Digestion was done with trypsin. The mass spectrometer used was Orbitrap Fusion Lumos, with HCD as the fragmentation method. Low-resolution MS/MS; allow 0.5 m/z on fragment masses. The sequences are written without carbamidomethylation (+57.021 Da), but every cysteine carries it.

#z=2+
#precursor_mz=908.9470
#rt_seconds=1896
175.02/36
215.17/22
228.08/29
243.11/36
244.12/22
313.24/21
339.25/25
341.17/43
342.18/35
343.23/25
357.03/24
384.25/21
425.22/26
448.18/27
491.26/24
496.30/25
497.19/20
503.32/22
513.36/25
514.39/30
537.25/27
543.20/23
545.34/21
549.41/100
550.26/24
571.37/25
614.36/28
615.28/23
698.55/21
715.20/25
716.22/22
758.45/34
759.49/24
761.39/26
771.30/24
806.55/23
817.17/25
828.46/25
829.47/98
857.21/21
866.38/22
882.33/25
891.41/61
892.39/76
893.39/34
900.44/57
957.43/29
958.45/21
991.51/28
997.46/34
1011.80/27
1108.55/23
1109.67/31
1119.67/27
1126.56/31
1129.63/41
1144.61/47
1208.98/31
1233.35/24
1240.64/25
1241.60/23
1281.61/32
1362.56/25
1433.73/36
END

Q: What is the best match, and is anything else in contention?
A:
1) ALQAANEQDDFTPLQR, confident

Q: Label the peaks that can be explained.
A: y1 175.02; b3 313.24; b4 384.25; y4-NH3 or y8++ 496.30; y4 513.36; y5 614.36; y6 761.39; y14++ 817.17; parent-H2O++ 900.44; y8 991.51; y9 1119.67; y11 1362.56; y12 1433.73

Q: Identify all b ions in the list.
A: b3 and b4.

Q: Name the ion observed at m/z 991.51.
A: You are looking at y8 at m/z 991.51, which corresponds to the last 8 residues (DDFTPLQR), charge 1+.

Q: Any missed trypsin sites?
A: None were missed.